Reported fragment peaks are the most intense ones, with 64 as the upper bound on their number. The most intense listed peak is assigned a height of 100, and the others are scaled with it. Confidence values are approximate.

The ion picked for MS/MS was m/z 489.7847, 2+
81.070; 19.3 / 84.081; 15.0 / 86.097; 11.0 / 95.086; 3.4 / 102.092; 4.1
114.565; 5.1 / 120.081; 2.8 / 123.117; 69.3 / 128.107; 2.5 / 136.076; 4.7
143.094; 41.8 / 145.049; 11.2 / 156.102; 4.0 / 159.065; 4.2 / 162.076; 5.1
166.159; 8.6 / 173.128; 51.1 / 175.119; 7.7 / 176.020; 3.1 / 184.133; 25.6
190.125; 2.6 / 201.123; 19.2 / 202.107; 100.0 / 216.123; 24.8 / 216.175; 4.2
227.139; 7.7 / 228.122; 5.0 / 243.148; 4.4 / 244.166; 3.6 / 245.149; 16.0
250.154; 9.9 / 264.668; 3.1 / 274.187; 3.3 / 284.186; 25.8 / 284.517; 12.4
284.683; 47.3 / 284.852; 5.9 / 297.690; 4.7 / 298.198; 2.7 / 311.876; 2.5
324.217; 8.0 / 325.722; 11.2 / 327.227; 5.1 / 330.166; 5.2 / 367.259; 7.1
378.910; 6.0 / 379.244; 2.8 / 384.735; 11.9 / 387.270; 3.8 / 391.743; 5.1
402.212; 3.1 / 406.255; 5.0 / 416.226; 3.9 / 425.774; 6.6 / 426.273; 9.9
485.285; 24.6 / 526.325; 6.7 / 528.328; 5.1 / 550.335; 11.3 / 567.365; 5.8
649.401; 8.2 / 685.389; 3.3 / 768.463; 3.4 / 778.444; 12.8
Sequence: SLEVYLVR
Confidence in the match: near certain, 99%
Other contenders: none found
Modified residues: none
Explained intensity: 18%
Bonds covered: 6 of 7
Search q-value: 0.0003
Neutral mass: 977.555 Da
Interpreted peaks:
175.119  y1
274.187  y2
387.270  y3
550.335  y4
649.401  y5
778.444  y6
201.123  b2
330.166  b3
173.128  a2
86.097  imm. L/I
136.076  imm. Y

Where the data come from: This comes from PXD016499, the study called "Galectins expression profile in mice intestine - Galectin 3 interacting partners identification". Species: Mus musculus. Conditions of this sample: strain: C57BL/6; material: jejunum enterocytes. The protease used was trypsin. Fragmentation by HCD.